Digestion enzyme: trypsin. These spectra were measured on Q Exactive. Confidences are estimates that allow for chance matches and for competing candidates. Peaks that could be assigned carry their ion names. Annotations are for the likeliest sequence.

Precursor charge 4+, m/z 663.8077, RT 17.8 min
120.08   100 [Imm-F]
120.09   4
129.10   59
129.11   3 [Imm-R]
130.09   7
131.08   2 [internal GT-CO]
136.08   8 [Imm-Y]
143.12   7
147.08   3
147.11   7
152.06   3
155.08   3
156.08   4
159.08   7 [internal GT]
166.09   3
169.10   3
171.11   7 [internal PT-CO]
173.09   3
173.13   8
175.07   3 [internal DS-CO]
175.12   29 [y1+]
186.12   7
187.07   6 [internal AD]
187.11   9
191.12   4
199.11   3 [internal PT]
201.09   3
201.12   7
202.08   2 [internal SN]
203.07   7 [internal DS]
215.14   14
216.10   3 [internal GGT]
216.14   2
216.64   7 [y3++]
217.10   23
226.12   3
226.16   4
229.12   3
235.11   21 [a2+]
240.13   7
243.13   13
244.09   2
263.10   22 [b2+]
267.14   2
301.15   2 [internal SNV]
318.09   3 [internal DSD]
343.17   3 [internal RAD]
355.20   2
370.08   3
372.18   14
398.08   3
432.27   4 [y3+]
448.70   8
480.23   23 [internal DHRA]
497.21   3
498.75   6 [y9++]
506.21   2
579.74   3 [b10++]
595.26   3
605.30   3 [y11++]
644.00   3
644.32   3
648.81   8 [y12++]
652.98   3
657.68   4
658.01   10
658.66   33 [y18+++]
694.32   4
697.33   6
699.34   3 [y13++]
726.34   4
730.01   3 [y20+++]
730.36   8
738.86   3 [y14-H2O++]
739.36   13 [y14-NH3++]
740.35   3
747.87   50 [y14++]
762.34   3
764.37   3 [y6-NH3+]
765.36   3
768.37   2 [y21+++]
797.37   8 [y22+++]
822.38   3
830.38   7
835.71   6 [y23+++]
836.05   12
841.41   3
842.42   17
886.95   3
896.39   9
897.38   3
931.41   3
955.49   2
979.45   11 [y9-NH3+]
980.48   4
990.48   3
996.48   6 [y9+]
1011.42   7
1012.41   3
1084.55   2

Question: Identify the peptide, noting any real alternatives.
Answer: FDSDVDHRADPTSNVGGTGYETRR
P(correct): 99%

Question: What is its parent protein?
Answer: Cell surface protein (CC77DRAFT_545064, A0A177E1D7, Alternaria alternata), residues 109 to 132.